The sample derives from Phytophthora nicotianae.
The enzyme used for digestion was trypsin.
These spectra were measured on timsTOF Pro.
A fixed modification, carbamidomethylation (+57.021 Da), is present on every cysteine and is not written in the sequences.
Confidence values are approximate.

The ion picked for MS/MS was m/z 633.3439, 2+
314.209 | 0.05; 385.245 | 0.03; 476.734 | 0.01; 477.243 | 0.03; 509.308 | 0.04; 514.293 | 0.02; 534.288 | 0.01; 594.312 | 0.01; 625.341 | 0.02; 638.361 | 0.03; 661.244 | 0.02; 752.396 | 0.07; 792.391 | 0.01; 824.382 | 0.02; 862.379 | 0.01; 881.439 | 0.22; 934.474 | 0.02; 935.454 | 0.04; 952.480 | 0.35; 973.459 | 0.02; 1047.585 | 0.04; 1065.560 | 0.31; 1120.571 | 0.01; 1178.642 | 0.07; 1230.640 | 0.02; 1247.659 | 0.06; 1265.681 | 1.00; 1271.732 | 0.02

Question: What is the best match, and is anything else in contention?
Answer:
1. SLLAENESFKK	high

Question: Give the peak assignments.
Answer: 314.21 = b(3); 385.25 = b(4); 476.73 = y(8)^2+; 509.31 = y(4); 514.29 = b(5); 638.36 = y(5); 752.40 = y(6); 881.44 = y(7); 934.47 = y(8)-18; 935.45 = y(8)-17; 952.48 = y(8); 973.46 = b(9)-18; 1065.56 = y(9); 1178.64 = y(10); 1265.68 = prec

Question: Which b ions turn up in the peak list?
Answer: b3, b4 and b5.

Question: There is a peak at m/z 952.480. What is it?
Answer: The peak at m/z 952.480 is the ion y(8), which here means the last 8 residues (AENESFKK), charge 1+.